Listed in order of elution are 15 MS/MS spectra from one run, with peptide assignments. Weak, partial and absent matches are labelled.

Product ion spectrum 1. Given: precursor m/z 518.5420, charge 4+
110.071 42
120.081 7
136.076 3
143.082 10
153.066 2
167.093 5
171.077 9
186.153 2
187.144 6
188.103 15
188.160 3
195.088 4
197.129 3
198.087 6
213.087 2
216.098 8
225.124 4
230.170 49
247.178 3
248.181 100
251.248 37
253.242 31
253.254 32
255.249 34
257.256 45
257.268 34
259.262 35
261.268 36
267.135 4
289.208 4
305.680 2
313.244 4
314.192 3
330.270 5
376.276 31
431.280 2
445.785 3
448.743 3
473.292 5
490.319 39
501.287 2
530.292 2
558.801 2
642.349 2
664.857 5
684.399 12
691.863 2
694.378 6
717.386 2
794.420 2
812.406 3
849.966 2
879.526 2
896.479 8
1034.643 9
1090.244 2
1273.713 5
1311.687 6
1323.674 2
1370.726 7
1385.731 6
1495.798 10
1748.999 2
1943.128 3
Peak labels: y1 376.28; y2 490.32; y3(2+) 314.19; y4 684.40; y6 896.48; y6(2+) 448.74; b10(2+) 694.38; y2-NH3 473.29; y3-NH3(2+) 305.68; y10-H2O(2+) 691.86; y11-H2O 1495.80; b10-NH3 1370.73; immonium H 110.07; immonium F 120.08; tag ion 230.17
Proposed peptides:
#1 [TMT6plex]-NTLLSFNRPDGHNK[TMT6plex] (prob. 65%)
#2 anything else (prob. 35%)

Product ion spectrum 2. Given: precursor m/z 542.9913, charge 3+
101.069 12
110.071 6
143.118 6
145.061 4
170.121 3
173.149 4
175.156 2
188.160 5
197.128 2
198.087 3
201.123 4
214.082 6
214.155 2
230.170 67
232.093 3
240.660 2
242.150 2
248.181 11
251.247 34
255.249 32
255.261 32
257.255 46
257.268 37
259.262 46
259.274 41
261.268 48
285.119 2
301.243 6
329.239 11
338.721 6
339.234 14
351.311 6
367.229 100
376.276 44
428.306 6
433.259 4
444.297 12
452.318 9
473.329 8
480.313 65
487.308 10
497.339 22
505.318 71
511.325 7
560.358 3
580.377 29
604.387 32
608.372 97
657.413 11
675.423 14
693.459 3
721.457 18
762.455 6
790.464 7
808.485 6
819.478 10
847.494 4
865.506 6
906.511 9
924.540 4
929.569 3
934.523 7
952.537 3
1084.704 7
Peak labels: y1 376.28; y2 505.32; y3 604.39; y4 675.42; y5 762.46; y6 819.48; y7 906.51; b1 367.23; b2 480.31; b2(2+) 240.66; b3 608.37; b4 721.46; b5 808.49; b6 865.51; b6(2+) 433.26; b7 952.54; y2-H2O 487.31; y4-H2O 657.41; b6-H2O 847.49; b7-H2O 934.52; a1 339.23; a2 452.32; a3 580.38; a4 693.46; a7 924.54; internal-SG 145.06; internal-LS 201.12; internal-SGS-H2O 214.08; internal-IQ-CO 214.16; internal-SGS 232.09; internal-IQ 242.15; immonium Q 101.07; immonium H 110.07; tag ion 230.17
Proposed peptides:
#1 [TMT6plex]-HIQLSGSAVEK[TMT6plex] (prob. 90%)
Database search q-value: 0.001; Protein match: Vitellogenin domain-containing protein (MGAL_10B068583, A0A8B6DJL7); Protein's organism: Mytilus galloprovincialis

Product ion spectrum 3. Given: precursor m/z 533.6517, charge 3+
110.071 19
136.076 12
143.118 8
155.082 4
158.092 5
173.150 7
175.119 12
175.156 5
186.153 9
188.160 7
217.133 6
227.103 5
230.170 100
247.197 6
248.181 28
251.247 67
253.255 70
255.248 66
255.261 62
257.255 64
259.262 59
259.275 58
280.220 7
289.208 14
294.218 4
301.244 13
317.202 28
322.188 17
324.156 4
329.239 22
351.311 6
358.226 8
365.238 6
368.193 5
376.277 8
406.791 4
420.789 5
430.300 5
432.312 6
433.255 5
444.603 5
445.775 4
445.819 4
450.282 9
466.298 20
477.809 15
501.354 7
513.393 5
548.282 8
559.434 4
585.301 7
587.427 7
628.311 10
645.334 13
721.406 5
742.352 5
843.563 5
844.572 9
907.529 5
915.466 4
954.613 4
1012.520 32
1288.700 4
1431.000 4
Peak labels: y1 175.12; y2 322.19; y4 548.28; y5 645.33; y8 915.47; y9 1012.52; b1 587.43; b1(2+) 294.22; b4(2+) 420.79; b5 954.61; b5(2+) 477.81; y1-NH3 158.09; y5-NH3 628.31; y6-NH3 742.35; a1 559.43; tag ion 230.17
Proposed peptides:
#1 [TMT6plex]-K[TMT6plex]PGVNPPEFR (prob. 90%)
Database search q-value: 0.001; Protein match: Vitellogenin (MGAL_10B083961, A0A8B6F3S5); Protein's organism: Mytilus galloprovincialis

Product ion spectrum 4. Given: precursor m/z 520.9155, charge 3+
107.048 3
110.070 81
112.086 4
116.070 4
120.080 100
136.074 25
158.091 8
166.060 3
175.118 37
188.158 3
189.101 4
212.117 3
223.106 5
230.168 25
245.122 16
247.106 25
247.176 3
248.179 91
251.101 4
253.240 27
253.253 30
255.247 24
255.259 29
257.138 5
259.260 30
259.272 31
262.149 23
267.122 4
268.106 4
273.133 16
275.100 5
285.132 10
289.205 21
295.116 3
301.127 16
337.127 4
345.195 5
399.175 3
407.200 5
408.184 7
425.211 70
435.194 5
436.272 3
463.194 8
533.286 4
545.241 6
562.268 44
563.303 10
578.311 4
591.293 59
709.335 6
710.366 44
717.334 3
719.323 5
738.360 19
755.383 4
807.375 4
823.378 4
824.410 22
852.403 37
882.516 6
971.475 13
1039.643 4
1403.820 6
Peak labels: y1 175.12; y2 262.15; y3 425.21; y4 562.27; y5 709.34; y6 823.38; b3 591.29; b4 738.36; b5 852.40; y1-NH3 158.09; y2-NH3 245.12; y3-H2O 407.20; y3-NH3 408.18; y4-NH3 545.24; a3 563.30; a4 710.37; a5 824.41; internal-YS-CO 223.11; internal-YS 251.10; internal-FH-CO 257.14; internal-HY-CO 273.13; internal-FH 285.13; internal-HY 301.13; internal-NFH 399.18; immonium H 110.07; immonium R-NH3 112.09; immonium F 120.08; immonium Y 136.07; tag ion 230.17
Proposed peptides:
#1 [TMT6plex]-Q[Ammonia-loss]YSFNFHYSR (prob. 70%)
#2 anything else (prob. 30%)

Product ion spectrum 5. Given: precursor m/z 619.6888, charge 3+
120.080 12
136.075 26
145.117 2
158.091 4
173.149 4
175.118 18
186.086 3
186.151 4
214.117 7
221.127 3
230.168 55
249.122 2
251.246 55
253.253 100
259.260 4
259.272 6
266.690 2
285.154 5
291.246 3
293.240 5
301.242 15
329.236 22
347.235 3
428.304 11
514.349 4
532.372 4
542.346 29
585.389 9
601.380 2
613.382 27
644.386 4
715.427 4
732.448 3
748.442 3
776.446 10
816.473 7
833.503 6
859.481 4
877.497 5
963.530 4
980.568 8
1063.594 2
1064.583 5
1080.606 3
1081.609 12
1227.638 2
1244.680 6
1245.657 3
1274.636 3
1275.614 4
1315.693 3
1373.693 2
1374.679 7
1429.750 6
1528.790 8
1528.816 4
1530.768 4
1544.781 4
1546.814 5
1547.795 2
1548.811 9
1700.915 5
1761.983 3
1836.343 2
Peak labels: y1 175.12; y2 532.37; y2(2+) 266.69; y4 732.45; y5 833.50; y6 980.57; y7 1081.61; y8 1244.68; y10 1429.75; y11 1528.82; b1 329.24; b2 428.30; b3 542.35; b4 613.38; b5 776.45; b6 877.50; y1-NH3 158.09; y3-NH3 644.39; y4-NH3 715.43; y5-NH3 816.47; y6-NH3 963.53; y7-H2O 1063.59; y7-NH3 1064.58; y8-NH3 1227.64; b6-H2O 859.48; a1 301.24; a3 514.35; a4 585.39; internal-NA 186.09; internal-VN 214.12; internal-TF-CO 221.13; internal-TF 249.12; internal-VNA 285.15; immonium F 120.08; immonium Y 136.08; tag ion 230.17
Proposed peptides:
#1 [TMT6plex]-VVNAYTFTAEK[TMT6plex]R (prob. 75%)
#2 anything else (prob. 25%)

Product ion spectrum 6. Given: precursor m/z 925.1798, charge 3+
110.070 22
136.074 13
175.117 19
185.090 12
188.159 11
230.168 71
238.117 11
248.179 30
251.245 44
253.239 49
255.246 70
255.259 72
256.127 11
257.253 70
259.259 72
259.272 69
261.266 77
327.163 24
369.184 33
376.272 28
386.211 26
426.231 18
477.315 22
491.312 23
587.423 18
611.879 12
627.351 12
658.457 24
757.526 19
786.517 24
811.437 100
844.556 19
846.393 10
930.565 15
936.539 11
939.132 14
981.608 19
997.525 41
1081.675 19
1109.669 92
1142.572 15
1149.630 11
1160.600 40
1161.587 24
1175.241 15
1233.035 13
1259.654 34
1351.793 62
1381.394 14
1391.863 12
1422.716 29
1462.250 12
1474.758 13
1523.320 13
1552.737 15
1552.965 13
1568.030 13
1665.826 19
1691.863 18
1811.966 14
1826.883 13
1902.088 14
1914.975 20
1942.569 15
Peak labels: y1 175.12; y3 386.21; y6 627.35; y8 811.44; y10 997.53; y11 1160.60; y12 1259.65; y13 1422.72; b1 587.42; b2 658.46; b3 757.53; b4 844.56; b5 981.61; b5(2+) 491.31; b6 1109.67; b7(2+) 611.88; b8 1351.79; y3-NH3 369.18; y11-H2O 1142.57; a6 1081.68; internal-PSA-H2O 238.12; internal-PSA 256.13; internal-PSAA 327.16; internal-PSAAV 426.23; immonium H 110.07; immonium Y 136.07; tag ion 230.17
Proposed peptides:
#1 [TMT6plex]-K[TMT6plex]AVSHQLEYVYSVPSAAVPNR (prob. 99%)
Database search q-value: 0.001; Protein match: Uncharacterized protein (MGAL_10B060635, A0A8B6GB76); Protein's organism: Mytilus galloprovincialis

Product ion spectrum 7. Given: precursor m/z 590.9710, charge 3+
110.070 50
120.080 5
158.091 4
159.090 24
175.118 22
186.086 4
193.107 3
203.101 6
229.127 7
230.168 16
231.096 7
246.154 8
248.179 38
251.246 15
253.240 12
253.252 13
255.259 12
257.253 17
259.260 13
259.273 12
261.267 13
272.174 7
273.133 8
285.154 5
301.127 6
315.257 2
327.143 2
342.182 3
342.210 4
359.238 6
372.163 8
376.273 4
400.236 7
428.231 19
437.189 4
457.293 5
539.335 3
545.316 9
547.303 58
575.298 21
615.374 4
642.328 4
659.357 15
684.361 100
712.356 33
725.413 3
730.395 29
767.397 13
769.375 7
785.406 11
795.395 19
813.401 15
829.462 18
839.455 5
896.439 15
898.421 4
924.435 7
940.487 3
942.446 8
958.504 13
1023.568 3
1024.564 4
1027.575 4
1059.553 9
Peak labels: y1 175.12; y2 246.15; y3 359.24; y4 545.32; y5 659.36; y6 730.40; y7 829.46; y8 958.50; y9 1059.55; b2 428.23; b3 575.30; b4 712.36; b5 813.40; b6 942.45; y1-NH3 158.09; y2-NH3 229.13; y3-NH3 342.21; y5-NH3 642.33; y8-H2O 940.49; b5-H2O 795.40; b6-H2O 924.44; a2 400.24; a3 547.30; a4 684.36; a5 785.41; internal-AN 186.09; internal-TE-CO 203.10; internal-TE 231.10; internal-NW-CO 273.13; internal-VAN 285.15; internal-NW 301.13; internal-SFH 372.16; immonium H 110.07; immonium F 120.08; immonium W 159.09; tag ion 230.17
Proposed peptides:
#1 [TMT6plex]-Q[Ammonia-loss]SFHTEVANWIAR (prob. 75%)
#2 anything else (prob. 25%)

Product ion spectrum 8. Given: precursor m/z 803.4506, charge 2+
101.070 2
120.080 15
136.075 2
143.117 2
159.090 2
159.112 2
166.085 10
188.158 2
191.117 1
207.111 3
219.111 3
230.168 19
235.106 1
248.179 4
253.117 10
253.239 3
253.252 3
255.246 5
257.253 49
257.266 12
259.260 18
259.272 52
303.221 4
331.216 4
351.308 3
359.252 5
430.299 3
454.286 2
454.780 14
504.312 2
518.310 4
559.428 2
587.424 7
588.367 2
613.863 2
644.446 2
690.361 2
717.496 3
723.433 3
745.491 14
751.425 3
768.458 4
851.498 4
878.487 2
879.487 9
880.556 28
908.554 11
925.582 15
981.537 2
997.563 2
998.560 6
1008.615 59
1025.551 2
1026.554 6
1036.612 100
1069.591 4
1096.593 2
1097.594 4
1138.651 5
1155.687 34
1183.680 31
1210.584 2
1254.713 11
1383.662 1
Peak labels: y1 166.09; y2 253.12; b1 587.42; b2 644.45; b3 745.49; b4 908.55; b5 1036.61; b6 1183.68; b7 1254.71; y2-H2O 235.11; a1 559.43; a3 717.50; a4 880.56; a5 1008.62; a6 1155.69; immonium Q 101.07; immonium F 120.08; immonium Y 136.08; tag ion 230.17
Proposed peptides:
#1 [TMT6plex]-K[TMT6plex]GTYQFAVSF (prob. 99%)
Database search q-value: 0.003

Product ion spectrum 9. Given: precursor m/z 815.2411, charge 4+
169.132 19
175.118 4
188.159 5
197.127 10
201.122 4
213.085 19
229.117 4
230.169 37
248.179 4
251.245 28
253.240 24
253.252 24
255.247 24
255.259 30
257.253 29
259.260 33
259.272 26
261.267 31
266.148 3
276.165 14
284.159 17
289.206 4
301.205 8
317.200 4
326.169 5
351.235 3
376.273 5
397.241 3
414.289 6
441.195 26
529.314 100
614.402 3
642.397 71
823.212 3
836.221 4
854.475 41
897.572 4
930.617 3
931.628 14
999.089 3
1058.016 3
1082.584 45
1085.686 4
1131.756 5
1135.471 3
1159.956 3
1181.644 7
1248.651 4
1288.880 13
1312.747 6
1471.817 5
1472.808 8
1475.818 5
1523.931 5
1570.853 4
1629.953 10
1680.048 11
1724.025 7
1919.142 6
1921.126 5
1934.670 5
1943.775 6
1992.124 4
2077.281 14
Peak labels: y1 376.27; y4 931.63; y5 1288.88; y8 1680.05; b1 301.21; b2 414.29; b3 529.31; b4 642.40; b6 854.48; b8 1082.58; b9 1181.64; a4 614.40; internal-PVS-H2O 266.15; internal-PVS 284.16; internal-DIP 326.17; internal-PVSI 397.24; internal-DIPD 441.20; tag ion 230.17
Proposed peptides:
#1 [TMT6plex]-ALDIPDIDVPVSIIYDK[TMT6plex]PTK[TMT6plex]K[TMT6plex] via the M+1 peak (prob. 99%)
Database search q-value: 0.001; Protein match: Low-density lipoprotein receptor-related protein 4 (MGAL_10B001172, A0A8B6GDJ8); Protein's organism: Mytilus galloprovincialis

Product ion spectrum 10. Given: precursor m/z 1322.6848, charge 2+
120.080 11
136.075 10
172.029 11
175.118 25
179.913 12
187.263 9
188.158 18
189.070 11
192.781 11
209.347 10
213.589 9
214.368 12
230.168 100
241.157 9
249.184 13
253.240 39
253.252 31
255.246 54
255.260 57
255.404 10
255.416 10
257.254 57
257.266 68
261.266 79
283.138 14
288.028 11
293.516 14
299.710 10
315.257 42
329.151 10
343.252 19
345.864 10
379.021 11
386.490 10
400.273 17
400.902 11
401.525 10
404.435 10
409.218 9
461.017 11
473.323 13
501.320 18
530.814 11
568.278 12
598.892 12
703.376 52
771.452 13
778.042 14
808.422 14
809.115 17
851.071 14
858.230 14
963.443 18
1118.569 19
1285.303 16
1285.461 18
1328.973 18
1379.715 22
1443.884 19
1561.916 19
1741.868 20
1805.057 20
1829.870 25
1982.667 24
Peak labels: y1 175.12; y3 409.22; y8 808.42; y14 1379.72; y18 1741.87; b1 343.25; b2 400.27; b3 501.32; b5 703.38; b10 1118.57; a1 315.26; a3 473.32; immonium F 120.08; immonium Y 136.08; tag ion 230.17
Proposed peptides:
#1 [TMT6plex]-LGTSDLSGGTFSLSNIGAIGGTYAR (prob. 90%)
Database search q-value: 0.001; Protein match: Dihydrolipoamide acetyltransferase component of pyruvate dehydrogenase complex (MGAL_10B015372, A0A8B6H9P5); Protein's organism: Mytilus galloprovincialis

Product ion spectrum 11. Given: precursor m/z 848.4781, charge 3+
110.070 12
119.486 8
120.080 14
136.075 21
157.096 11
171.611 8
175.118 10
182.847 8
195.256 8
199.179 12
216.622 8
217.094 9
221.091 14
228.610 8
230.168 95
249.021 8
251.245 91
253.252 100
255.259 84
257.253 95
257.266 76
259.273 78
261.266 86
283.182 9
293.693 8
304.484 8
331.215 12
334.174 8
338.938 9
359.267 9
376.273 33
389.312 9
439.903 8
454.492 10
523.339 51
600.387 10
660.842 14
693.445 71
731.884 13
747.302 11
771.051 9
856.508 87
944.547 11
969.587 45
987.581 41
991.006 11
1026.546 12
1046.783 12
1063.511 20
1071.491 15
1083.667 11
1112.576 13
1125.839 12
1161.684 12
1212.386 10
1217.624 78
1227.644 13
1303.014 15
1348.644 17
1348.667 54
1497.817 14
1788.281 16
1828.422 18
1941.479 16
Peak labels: y1 376.27; y2 523.34; y4 693.45; y5 856.51; y6 969.59; b1 331.22; b5 987.58; b7 1217.62; b8 1348.67; internal-IYG 334.17; immonium F 120.08; immonium Y 136.08; tag ion 230.17
Proposed peptides:
#1 [TMT6plex]-TK[TMT6plex]PSN[Deamidated]DDMLIIYGLFK[TMT6plex] (prob. 98%)
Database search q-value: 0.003; Protein match: Diazepam-binding inhibitor (GABA receptor modulator, acyl-CoA-binding protein) (MGAL_10B017802, A0A8B6GG94); Protein's organism: Mytilus galloprovincialis

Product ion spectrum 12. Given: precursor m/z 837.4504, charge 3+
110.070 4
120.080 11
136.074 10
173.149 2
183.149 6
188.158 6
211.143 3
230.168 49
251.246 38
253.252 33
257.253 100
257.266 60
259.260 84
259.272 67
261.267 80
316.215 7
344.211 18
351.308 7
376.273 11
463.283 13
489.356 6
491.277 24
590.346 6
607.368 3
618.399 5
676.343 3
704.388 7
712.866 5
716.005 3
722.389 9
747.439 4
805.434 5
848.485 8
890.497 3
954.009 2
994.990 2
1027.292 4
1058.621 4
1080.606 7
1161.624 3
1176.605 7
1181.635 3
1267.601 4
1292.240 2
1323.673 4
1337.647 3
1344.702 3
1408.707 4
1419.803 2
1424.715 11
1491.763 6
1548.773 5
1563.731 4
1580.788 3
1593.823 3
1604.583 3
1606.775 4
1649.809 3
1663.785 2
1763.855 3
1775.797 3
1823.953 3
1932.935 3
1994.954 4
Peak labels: no assignments
Proposed peptides: no peptide assigned

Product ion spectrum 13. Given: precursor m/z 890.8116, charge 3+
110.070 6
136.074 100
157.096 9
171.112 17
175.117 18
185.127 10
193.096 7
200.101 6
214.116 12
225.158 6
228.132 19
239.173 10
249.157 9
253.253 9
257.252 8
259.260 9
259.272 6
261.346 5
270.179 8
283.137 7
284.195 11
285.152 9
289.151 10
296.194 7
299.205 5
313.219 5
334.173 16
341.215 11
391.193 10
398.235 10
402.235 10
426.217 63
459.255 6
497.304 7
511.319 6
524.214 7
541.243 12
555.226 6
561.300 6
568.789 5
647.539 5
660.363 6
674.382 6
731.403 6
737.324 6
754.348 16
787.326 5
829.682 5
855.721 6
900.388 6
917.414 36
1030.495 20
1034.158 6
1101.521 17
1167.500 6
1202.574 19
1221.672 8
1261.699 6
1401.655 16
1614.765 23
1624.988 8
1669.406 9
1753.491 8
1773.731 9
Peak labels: y1 175.12; y4 426.22; y5 541.24; y7 754.35; y8 917.41; y9 1030.50; y11 1202.57; b2 171.11; b3 334.17; b7 674.38; y5-NH3 524.21; y7-NH3 737.32; y8-NH3 900.39; internal-GV 157.10; internal-AL 185.13; internal-AQ 200.10; internal-NV 214.12; internal-GLG 228.13; internal-LGV 270.18; internal-LGL 284.20; internal-GGVA 285.15; internal-LGLG 341.22; internal-LYN 391.19; immonium H 110.07; immonium Y 136.07
Proposed peptides:
#1 IGYLGLGVALVGGVAQTALYNVDGGHR (prob. 90%)
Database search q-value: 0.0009; Protein match: Prohibitin (MGAL_10B041228, A0A8B6G5S6); Protein's organism: Mytilus galloprovincialis

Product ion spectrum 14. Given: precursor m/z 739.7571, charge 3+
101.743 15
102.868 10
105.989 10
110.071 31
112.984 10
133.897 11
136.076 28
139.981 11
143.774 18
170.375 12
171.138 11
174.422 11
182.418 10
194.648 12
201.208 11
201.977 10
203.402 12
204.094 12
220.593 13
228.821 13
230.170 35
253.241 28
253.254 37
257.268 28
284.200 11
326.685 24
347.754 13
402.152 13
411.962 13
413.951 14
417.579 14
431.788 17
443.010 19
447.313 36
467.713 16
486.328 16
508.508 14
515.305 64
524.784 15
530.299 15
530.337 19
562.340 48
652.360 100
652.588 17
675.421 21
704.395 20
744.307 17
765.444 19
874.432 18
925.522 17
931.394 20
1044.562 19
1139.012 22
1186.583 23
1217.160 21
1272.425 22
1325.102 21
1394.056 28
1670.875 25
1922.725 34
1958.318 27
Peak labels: y2 447.31; y3 562.34; y4 675.42; y6 925.52; b3 515.31; b4 652.36; b4(2+) 326.69; b5 765.44; b8-H2O(2+) 524.78; immonium H 110.07; immonium Y 136.08; tag ion 230.17
Proposed peptides:
#1 [TMT6plex]-GLDHIAETILSYLDAK[TMT6plex] (prob. 85%)
#2 anything else (prob. 15%)
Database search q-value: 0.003; Protein match: F-box and WD-40 domain protein 1/11 (MGAL_10B061111, A0A8B6D351); Protein's organism: Mytilus galloprovincialis

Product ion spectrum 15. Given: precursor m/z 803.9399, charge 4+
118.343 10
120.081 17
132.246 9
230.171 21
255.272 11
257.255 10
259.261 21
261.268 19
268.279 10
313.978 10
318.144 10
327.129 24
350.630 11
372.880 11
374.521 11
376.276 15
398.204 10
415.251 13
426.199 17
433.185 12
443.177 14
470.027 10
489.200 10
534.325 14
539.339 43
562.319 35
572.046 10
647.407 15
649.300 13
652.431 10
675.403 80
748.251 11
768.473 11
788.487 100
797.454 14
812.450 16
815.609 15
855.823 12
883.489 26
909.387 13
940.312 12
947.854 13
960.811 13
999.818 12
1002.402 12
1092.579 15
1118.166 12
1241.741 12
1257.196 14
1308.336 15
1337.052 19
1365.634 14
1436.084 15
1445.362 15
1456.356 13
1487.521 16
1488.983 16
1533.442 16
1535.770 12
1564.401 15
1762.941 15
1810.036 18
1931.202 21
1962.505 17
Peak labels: y1 376.28; y2 539.34; y4 812.45; y5 883.49; b2 415.25; b3 562.32; b4 675.40; b5 788.49; a3 534.33; a4 647.41; internal-PDN 327.13; internal-PDNV 426.20; internal-PSEE 443.18; immonium F 120.08; tag ion 230.17
Proposed peptides:
#1 [TMT6plex]-GQFIIPSEELFSTLPDNVIAC[Carbamidomethyl]LYK[TMT6plex] (prob. 90%)
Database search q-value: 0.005

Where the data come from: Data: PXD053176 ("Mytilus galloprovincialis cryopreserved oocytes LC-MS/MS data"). Source organism: Mytilus galloprovincialis. The sample: material: oocytes; multiplexed conditions: seawater control, DMSO 1.5 M, ethylene glycol 1.5 M, each cryoprotectant with flash freezing or monitored slow freezing; fraction: 7. Peptides were generated by digestion with trypsin. The instrument in this experiment was LTQ Orbitrap Elite.